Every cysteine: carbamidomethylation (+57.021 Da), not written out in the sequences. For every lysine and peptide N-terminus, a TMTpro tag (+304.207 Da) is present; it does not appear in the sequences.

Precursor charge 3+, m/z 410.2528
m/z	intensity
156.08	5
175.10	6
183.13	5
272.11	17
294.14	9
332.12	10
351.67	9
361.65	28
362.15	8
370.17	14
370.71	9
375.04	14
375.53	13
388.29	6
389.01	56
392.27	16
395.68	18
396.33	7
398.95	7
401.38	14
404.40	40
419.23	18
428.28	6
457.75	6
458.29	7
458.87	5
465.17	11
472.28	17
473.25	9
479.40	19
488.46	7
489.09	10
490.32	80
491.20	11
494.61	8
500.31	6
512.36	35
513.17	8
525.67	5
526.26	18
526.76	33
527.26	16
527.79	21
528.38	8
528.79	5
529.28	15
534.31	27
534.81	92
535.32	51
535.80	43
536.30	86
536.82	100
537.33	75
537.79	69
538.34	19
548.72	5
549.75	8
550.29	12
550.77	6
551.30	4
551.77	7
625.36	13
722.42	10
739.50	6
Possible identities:
- NAPLTRPR [0.99]
Modified residues: only the fixed ones
Monoisotopic mass: 1227.7372 Da
Precursor error: -0.5 ppm
Share of listed intensity explained: 21%
Bond coverage: 6 of 7
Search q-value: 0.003
Protein: Chorismate synthase (aroC, A0A291Q388)
Protein positions: 110-117
Species: Streptomyces formicae
Neutral mass: 1227.737 Da
Order taken from the database: P3-L4
Assigned peaks:
  175.10 y(1)
  272.11 y(2)
  370.17 y(6)^2+
  392.27 b(5)-H2O^2+
  401.38 b(5)^2+
  404.40 precursor-H2O^3+
  419.23 b(1)
  428.28 y(3)
  472.28 b(2)-H2O
  479.40 b(6)^2+
  490.32 b(2)
  491.20 b(2) 13C
  529.28 y(4)
  739.50 y(6)

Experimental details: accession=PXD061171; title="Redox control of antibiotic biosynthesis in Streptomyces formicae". The sample was obtained from Streptomyces formicae. Experimental condition: material: whole-cell biomass; medium: SFM agar; time: 5 days growth. The peptides result from digestion with trypsin. How were the spectra acquired? On Orbitrap Eclipse, using CID. Fragments were measured at unit resolution, so match them within 0.5 m/z.